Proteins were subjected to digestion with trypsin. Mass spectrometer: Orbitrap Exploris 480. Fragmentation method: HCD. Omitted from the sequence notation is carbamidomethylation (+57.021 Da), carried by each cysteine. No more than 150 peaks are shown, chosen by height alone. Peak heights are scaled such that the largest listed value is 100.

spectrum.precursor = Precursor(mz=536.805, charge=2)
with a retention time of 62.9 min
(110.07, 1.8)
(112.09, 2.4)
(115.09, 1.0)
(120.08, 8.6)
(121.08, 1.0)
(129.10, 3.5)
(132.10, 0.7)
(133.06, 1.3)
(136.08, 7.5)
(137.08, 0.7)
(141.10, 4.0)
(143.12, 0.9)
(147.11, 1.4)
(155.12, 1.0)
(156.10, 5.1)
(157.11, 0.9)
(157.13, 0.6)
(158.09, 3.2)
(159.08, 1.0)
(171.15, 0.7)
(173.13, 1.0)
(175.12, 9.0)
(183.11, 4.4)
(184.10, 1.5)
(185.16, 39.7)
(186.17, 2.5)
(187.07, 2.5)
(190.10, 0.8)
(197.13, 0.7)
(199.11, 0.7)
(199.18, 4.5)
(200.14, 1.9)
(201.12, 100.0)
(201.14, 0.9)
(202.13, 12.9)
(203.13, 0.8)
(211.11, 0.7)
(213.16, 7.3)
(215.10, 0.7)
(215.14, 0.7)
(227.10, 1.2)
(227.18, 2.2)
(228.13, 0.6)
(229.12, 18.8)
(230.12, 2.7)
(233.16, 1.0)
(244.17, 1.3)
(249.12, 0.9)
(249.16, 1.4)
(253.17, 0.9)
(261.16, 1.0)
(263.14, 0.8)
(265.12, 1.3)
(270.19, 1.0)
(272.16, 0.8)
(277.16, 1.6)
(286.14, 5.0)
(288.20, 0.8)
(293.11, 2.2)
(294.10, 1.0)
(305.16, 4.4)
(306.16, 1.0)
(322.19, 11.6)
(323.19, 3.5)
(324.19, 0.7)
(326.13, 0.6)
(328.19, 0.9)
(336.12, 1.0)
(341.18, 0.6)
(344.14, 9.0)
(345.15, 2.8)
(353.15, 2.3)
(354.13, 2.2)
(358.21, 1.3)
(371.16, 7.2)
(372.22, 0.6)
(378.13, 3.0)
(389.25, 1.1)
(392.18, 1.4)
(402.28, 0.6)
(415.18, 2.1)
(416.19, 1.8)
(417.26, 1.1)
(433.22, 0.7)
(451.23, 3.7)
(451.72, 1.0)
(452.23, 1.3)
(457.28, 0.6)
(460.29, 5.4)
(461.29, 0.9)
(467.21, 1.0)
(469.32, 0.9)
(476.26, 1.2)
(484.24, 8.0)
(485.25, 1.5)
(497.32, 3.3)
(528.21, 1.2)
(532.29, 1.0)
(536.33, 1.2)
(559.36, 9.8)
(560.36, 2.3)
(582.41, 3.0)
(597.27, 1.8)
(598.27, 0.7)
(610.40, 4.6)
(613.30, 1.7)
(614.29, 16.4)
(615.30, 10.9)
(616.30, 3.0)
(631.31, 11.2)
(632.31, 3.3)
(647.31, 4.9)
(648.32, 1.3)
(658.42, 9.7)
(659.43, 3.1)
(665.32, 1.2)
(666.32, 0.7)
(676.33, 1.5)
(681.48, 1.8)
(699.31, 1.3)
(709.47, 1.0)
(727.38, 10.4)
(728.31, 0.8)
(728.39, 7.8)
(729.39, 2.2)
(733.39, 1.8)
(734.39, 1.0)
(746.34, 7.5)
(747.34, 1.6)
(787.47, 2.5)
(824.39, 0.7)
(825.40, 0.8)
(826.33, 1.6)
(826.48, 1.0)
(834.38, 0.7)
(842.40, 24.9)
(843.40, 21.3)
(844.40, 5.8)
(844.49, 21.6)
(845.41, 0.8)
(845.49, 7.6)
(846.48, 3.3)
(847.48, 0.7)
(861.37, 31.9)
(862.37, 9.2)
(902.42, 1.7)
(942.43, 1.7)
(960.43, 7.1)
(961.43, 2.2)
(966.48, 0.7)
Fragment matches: y1 (175.12), y2 (288.20), y3 (389.25), y4 (460.29), y5 (559.36), y6 (658.42), y7 (787.47), y8 (844.49), b2 (229.12), b3 (286.14), b4 (415.18), y1-NH3 (158.09), y2-H2O (270.19), y3-NH3 (372.22), y8-H2O (826.48), b2-H2O (211.11), a2 (201.12), VAT internal (272.16), EVV internal (328.19), imm(R-NH3) (112.09), a2 M+1 (202.13), a2 M+2 (203.13), b2 M+1 (230.12), y4 M+1 (461.29), y5 M+1 (560.36), y6 M+1 (659.43), y8 M+1 (845.49)
Potential peptides:
1. DIGEVVATLR (99%)
PTMs: none
Theoretical neutral mass: 1071.5924 Da
Explained intensity: 34%
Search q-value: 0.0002